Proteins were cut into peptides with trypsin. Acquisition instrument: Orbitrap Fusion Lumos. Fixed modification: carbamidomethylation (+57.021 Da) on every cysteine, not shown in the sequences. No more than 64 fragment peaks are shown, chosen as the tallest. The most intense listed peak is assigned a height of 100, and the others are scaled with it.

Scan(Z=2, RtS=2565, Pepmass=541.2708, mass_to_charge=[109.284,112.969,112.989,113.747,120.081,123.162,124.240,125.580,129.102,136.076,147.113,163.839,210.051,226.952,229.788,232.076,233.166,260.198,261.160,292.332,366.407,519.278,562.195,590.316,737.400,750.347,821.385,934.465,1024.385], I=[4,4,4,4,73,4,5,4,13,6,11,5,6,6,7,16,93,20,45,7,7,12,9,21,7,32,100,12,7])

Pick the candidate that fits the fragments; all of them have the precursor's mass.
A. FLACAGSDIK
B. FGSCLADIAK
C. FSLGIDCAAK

A

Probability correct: 99%
Identified fragments: 821.385 (y_8), 233.166 (a_2), 120.081 (immonium F), 261.160 (b_2), 750.347 (y_7), 590.316 (y_6), 260.198 (y_2), 232.076 (internal-AC), 129.102 (y_1-H2O), 519.278 (y_5), 934.465 (y_9), 147.113 (y_1)